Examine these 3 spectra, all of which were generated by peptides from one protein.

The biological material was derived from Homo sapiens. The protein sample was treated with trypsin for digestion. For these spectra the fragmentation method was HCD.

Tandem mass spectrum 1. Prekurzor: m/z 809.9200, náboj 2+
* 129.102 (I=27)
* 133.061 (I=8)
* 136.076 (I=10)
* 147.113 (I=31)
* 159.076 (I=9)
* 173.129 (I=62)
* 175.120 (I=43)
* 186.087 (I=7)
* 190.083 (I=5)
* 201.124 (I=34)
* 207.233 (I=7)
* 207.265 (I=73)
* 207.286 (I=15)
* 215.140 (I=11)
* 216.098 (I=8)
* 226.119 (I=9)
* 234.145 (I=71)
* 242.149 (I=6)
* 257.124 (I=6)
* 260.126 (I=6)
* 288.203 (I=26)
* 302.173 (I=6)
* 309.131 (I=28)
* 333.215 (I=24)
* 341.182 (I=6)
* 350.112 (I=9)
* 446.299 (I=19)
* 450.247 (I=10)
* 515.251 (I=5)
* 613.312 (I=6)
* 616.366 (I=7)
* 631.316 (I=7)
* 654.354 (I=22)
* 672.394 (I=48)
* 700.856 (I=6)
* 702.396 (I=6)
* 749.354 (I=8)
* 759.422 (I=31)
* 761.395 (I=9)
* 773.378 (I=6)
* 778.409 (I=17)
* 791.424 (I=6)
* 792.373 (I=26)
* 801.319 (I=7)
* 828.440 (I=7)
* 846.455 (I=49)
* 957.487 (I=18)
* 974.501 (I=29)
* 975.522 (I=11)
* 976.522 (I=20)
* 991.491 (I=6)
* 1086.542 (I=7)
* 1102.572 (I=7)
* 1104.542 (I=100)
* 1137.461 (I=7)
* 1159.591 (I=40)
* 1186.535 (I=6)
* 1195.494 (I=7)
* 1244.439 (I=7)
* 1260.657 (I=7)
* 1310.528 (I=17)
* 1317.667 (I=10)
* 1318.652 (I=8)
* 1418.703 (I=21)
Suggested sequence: SITGTGQQSSPELVSK
Confidence in the match: confident
Lower-ranked matches: none in contention
Annotation:
129.102 y1-18
147.113 y1
159.076 internal TG
173.129 a2
186.087 internal GQ
201.124 b2
215.140 internal IT
216.098 internal QS
234.145 y2
257.124 internal QQ
260.126 internal TGT
302.173 b3
333.215 y3
341.182 b4-18
446.299 y4
672.394 y6
700.856 y14-18^2
759.422 y7
773.378 b8
828.440 y8-18
846.455 y8
957.487 y9-17
974.501 y9
1102.572 y10
1159.591 y11
1260.657 y12
1317.667 y13
1418.703 y14

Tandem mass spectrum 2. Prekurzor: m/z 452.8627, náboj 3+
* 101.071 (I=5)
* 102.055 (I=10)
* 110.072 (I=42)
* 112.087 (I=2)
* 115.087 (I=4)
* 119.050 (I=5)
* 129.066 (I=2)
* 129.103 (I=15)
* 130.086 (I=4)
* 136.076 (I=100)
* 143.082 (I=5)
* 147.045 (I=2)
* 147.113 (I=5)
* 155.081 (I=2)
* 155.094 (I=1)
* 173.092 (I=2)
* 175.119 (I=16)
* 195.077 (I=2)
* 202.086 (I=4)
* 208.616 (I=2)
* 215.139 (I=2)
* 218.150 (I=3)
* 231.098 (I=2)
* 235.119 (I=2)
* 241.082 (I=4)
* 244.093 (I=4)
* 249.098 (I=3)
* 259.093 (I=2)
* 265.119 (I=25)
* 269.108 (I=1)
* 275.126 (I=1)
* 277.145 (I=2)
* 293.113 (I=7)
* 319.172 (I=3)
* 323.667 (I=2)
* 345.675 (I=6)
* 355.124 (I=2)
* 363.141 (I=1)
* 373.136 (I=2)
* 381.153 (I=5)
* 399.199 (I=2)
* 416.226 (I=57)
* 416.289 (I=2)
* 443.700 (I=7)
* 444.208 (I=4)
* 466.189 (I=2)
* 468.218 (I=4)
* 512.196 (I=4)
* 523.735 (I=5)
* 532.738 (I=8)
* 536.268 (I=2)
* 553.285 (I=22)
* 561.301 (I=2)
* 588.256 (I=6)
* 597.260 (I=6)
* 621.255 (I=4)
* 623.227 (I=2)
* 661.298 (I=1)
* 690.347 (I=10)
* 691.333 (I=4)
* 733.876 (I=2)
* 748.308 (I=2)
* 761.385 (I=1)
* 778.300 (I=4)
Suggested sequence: YEENMHHPGSR
Confidence in the match: confident
Lower-ranked matches: none in contention
Annotation:
102.055 imm(E)
110.072 imm(H)
112.087 imm(R-17)
136.076 imm(Y)
155.081 internal PG
175.119 y1
208.616 y4^2
231.098 internal EE-28
235.119 internal HP
241.082 internal EE-18
244.093 internal EN
259.093 internal EE
265.119 a2
269.108 internal MH
275.126 internal HH
277.145 y5^2
293.113 b2
319.172 y3
345.675 y6^2
355.124 internal EEN-18
373.136 internal EEN
399.199 y4-17
416.226 y4
468.218 y8^2
512.196 internal ENMH
523.735 y9-18^2
532.738 y9^2
553.285 y5
588.256 y10-18^2
597.260 y10^2
690.347 y6

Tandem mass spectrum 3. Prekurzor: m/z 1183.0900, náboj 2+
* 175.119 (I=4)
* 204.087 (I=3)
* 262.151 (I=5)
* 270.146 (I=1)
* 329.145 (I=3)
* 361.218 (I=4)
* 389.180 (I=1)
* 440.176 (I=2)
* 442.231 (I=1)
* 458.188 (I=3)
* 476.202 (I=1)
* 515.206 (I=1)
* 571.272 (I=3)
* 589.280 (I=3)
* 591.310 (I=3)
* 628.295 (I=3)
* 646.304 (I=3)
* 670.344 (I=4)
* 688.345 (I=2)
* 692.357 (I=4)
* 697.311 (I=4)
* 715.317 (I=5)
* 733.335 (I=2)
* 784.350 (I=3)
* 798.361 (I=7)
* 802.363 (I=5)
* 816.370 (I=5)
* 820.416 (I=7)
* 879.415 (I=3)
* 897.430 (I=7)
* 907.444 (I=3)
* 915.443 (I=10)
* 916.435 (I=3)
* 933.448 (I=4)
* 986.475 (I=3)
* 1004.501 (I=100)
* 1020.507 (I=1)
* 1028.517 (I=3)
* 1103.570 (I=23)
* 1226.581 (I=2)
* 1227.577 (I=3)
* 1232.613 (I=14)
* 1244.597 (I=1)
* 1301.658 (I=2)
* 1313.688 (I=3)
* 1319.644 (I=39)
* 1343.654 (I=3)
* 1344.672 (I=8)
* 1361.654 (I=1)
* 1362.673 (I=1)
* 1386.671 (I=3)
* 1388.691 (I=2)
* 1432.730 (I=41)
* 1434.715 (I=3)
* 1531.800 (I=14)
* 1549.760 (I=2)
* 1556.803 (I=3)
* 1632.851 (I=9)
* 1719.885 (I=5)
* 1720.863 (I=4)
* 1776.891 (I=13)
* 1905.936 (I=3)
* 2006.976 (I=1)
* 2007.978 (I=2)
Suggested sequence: ISSATEGSTVLSEVPSGATTEVSR
Confidence in the match: confident
Lower-ranked matches: none in contention
Annotation:
175.119 y1
262.151 y2
270.146 b3-18
361.218 y3
442.231 b5-18
571.272 b6-18
589.280 b6
591.310 y5
628.295 b7-18
646.304 b7
692.357 y6
715.317 b8-18
733.335 b8
816.370 b9-18
820.416 y8
907.444 y9
915.443 b10-18
933.448 b10
1004.501 y10
1028.517 b11-18
1103.570 y11
1232.613 y12
1244.597 b13-18
1319.644 y13
1343.654 b14-18
1432.730 y14
1531.800 y15
1632.851 y16
1719.885 y17
1776.891 y18
1905.936 y19
2006.976 y20
2007.978 y20+i

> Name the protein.
Mucin-16 (MUC16, Q8WXI7).